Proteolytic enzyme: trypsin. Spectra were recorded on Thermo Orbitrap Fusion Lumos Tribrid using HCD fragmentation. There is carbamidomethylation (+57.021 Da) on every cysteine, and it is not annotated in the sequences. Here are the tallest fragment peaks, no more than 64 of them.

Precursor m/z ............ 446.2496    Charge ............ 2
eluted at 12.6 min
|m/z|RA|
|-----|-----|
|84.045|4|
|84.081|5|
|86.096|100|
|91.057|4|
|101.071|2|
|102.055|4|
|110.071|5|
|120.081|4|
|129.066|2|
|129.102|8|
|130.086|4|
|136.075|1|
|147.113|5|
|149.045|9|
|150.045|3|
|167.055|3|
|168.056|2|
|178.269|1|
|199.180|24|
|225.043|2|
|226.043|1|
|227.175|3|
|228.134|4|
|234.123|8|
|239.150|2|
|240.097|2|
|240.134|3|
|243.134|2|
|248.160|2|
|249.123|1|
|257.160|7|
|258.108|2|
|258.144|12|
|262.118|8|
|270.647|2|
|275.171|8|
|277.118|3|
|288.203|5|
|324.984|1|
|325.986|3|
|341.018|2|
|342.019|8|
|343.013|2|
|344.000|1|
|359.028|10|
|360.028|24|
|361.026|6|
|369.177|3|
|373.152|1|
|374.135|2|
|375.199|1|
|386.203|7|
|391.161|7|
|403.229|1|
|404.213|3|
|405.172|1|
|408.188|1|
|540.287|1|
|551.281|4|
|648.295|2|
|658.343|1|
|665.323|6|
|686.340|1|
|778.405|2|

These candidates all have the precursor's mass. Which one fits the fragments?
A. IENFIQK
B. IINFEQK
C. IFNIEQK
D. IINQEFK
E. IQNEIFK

B - IINFEQK. Matched ions (b and y): 4 for A, 7 for B, 5 for C, 5 for D and 2 for E.

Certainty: 0.99
Explained peaks: 86.096 is immonium L/I | 199.180 is a2 | 258.144 is y2-NH3 | 234.123 is NF-CO internal | 262.118 is NF internal | 129.102 is y1-H2O | 275.171 is y2 | 386.203 is y3-H2O | 257.160 is y2-H2O | 391.161 is NFE internal | 665.323 is y5 | 147.113 is y1 | 84.081 is immonium K-NH3 | 551.281 is y4 | 120.081 is immonium F | 84.045 is immonium E-H2O | 130.086 is y1-NH3 | 228.134 is IN internal | 102.055 is immonium E | 227.175 is b2 | 404.213 is y3 | 277.118 is FE internal | 648.295 is y5-NH3 | 258.108 is EQ internal | 778.405 is y6 | 240.097 is EQ-H2O internal | 101.071 is immonium Q | 249.123 is FE-CO internal | 375.199 is INF internal | 373.152 is NFE-H2O internal